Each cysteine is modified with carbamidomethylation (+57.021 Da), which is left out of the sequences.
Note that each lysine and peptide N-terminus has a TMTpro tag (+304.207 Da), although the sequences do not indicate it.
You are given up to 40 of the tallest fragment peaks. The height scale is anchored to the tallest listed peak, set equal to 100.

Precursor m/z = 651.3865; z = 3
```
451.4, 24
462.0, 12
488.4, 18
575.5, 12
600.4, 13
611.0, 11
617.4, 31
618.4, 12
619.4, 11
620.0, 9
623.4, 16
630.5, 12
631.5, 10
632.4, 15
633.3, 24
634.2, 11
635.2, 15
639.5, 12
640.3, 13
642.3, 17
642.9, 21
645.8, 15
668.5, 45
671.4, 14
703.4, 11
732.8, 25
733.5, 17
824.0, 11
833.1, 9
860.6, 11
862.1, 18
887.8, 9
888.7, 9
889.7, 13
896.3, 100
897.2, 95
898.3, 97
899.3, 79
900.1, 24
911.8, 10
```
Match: KGQLNADEISLR, firm, 99%
Modified residues: only the fixed ones
Formula: C72[13C]14H148N20[15N]4O26
Mass error: +1.5 ppm
Explained intensity: 19%
Bonds covered: 7 of 11
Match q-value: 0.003
Stretches of unproven order: K1-Q3, L4-N5, I9-S10
Labelled peaks: [(668.5, "b7++"), (617.4, "y5+"), (488.4, "y4+"), (645.8, "parent-H2O+++"), (889.7, "b11++"), (575.5, "b5++"), (462.0, "b3++"), (618.4, "y5+ isotope"), (611.0, "b6++"), (833.1, "b10++")]

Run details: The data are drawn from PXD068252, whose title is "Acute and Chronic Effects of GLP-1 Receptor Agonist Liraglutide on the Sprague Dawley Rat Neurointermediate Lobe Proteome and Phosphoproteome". The sample material stems from Rattus norvegicus. Conditions of this sample: material: neurointermediate lobe of pituitary; strain: Sprague Dawley; fraction: 10. Proteins were cut into peptides with trypsin. The instrument was Orbitrap Fusion Lumos, and the fragmentation method was CID. Fragments were measured at unit resolution, so match them within 0.5 m/z.